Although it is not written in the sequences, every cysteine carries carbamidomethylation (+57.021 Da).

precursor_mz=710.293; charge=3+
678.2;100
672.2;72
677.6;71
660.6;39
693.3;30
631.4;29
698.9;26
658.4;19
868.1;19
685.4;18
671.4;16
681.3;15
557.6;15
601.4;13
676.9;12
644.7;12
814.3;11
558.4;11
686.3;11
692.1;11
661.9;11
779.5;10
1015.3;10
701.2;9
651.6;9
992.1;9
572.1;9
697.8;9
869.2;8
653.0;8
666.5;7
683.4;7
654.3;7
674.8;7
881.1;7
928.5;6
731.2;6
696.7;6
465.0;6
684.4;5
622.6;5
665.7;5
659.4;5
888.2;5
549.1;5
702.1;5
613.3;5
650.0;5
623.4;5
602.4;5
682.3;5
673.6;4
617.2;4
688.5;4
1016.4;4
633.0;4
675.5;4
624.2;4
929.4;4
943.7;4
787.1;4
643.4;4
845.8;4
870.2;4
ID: RSLAESGLNWFS[+79.9663]ES[+79.9663]EEK, 98%
Mods: phosphorylation on S12 and phosphorylation on S14
Elemental formula: C85H131N23O37P2
Theoretical neutral mass: 2127.8551 Da
Backbone bonds with an ion: 7 of 16
Taxon: Mus musculus
Measured neutral mass: 2127.857 Da
Order not shown by the fragments: R1-L8, S14-E16
Peak assignments:
572.1: y4
701.2: y5
868.1: y6
1015.3: y7
601.4: y8 2+
658.4: y9 2+
814.3: b8
928.5: b9
631.4: b11 2+
779.5: b13 2+
992.1: b16 2+
677.6: parent-H3PO4 3+
702.1: y5 isotope
869.2: y6 isotope
929.4: b9 isotope
1016.4: y7 isotope

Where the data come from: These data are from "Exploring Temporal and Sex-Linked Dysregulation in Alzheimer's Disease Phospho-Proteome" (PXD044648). In terms of species, the sample is from Mus musculus. Protease used: trypsin. MS/MS on LTQ Orbitrap Elite, fragmentation by CID. MS2 resolution: low (0.5 m/z tolerance).